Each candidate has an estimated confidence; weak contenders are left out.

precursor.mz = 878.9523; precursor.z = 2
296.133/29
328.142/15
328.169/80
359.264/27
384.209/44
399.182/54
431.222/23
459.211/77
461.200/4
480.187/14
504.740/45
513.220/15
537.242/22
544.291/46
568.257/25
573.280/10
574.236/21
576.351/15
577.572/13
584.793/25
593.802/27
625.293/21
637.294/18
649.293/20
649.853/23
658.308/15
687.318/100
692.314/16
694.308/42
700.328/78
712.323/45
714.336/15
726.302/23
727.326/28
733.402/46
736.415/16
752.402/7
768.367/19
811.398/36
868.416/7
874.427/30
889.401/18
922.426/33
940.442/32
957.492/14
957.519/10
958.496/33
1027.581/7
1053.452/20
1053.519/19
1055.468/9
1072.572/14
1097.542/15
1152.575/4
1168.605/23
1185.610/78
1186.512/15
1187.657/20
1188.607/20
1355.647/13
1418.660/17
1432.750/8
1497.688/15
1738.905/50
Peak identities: 359.26 [y3]; 733.40 [y7]; 957.49 [y9]; 1185.61 [y11]; 649.85 [y12(2+)]; 328.17 [b3]; 459.21 [b4]; 687.32 [b6]; 649.29 [b12(2+)]; 1168.61 [y11-NH3]; 584.79 [y11-NH3(2+)]; 296.13 [internal SHA]
Rank 1: [+26.0157]-LGMMIDLSHASDTLVK [probable]
PTMs: an acetaldehyde adduct on the N-terminus
Monoisotopic mass: 1755.8899 Da
Mass error: +0.1 ppm
Explained intensity: 31%
Bonds covered: 8 of 15
Protein match: Dipeptidase 3 (Dpep3, Q9DA79)
Species: Mus musculus
Order taken from the database: L1-M3, S8-H9, A10-D12, L14-K16

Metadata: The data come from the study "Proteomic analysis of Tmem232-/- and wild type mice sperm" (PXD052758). Species: Mus musculus. Conditions of this sample: material: sperm from caudal epididymis; time: 8 weeks old; multiplexed genotypes: Tmem232 knockout and wild type. Cleaved with trypsin. The instrument was timsTOF Pro. Processing: isotope clusters collapsed and converted to charge 1; other peaks left as measured.